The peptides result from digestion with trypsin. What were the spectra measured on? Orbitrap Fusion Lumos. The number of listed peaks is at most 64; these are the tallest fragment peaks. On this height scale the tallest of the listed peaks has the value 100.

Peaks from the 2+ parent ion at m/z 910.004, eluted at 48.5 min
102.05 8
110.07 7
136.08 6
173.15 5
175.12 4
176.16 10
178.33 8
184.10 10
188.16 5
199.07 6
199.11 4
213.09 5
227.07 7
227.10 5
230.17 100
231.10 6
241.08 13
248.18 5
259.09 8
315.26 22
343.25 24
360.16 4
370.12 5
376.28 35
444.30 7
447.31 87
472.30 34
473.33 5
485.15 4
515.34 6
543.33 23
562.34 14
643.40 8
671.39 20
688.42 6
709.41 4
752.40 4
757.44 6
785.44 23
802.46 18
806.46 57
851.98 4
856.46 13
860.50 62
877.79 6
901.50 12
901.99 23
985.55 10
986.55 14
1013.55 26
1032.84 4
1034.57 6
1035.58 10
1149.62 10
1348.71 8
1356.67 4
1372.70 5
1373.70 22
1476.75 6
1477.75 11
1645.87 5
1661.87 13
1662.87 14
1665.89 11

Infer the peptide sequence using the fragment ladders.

Charge 2+ and m/z 910.004 put the neutral mass of the precursor at 1817.993 Da.

y ions read from the C-terminal end; the starting point is water plus a proton (19.018):
y1 376.28: +357.26 = K(+229.16)
y2 447.31: +71.03 = A
y3 562.34: +115.03 = D
y4 709.41: +147.07 = F
y5 806.46: +97.05 = P
y(n) 1034.57: +228.11 = a gap consistent with D + L/I, or E + V, or M + P
y(n) 1476.75: +442.18 = a gap that this step does not resolve
MH+ - last y ion: 342.25 = L/I with the terminal +229.16

Reading from the N-terminal end, the b series starts at a proton (1.007):
b1 343.25: +342.24 = L/I with the terminal +229.16
b2 472.30: +129.05 = E
b3 543.33: +71.03 = A
b4 671.39: +128.06 = Q
b5 785.44: +114.05 = N
b(n) 1013.55: +228.11 = a gap consistent with D + L/I, or E + V, or M + P
b(n) 1372.70: +359.15 = a gap that this step does not resolve
How far from the last b ion to MH+ minus water? 428.29 = a gap consistent with A + K(+229.16)

Partial sequence: [TMT6plex]-LEAQN(228.11 Da)PFDAK[TMT6plex]. Mass does not tell L from I, so L stands for either.

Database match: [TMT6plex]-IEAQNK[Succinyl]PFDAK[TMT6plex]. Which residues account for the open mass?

228.11 = K[Succinyl] (calculated 228.111)
Total: 1817.993 Da calculated, 1817.993 Da from the precursor.

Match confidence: strong
What each peak is:
376.28 y1
447.31 y2
562.34 y3
709.41 y4
806.46 y5
1034.57 y6
1476.75 y10
343.25 b1
472.30 b2
543.33 b3
671.39 b4
785.44 b5
1013.55 b6
1372.70 b9
315.26 a1
444.30 a2
515.34 a3
643.40 a4
757.44 a5
985.55 a6
360.16 PFD internal
102.05 Imm-E
230.17 cleaved tag